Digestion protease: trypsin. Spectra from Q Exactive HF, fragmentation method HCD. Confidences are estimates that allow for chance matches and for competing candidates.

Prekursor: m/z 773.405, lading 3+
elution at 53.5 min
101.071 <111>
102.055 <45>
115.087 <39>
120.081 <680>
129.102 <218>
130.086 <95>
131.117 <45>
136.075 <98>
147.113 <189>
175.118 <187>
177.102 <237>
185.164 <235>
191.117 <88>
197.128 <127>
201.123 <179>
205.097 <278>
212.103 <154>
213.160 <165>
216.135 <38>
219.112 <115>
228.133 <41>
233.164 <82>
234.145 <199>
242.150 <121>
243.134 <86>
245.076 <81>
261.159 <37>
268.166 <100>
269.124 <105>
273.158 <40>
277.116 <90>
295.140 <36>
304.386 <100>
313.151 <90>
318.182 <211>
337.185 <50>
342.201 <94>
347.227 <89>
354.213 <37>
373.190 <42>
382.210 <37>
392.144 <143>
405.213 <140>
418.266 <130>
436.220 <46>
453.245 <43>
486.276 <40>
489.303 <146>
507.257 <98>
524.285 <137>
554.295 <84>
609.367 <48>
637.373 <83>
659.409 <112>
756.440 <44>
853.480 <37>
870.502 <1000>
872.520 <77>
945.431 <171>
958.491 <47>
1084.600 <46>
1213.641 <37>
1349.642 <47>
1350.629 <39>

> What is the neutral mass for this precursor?
2317.193 Da, the result of (m/z minus 1.00728) times 3.

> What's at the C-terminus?
K = lysine.

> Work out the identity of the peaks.
| m/z | ion |
|---|---|
| 870.502 | y9+ |
| 120.081 | imm(F) |
| 129.102 | y1-H2O+ |
| 234.145 | y2+ |
| 147.113 | y1+ |
| 201.123 | y4-NH3++ |
| 489.303 | y5+ |
| 392.144 | internal FED |
| 524.285 | internal PNGLAA |
| 418.266 | y4+ |
| 242.150 | internal GIA |
| 659.409 | y7+ |
| 269.124 | internal PNG |
| 130.086 | y1-NH3+ |
| 347.227 | y3+ |
| 1349.642 | b13+ |
| 1084.600 | y11+ |
| 102.055 | imm(E) |
| 453.245 | internal PNGLA |
| 216.135 | y2-H2O+ |
| 853.480 | y9-NH3+ |
| 382.210 | internal PNGL |
| 1213.641 | y12+ |

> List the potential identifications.
GM[+15.9949]LSPSKGIAFEDVPNGLAALSK (fairly confident, 85%) or GMLSP[+15.9949]SKGIAFEDVPNGLAALSK (doubtful, 15%)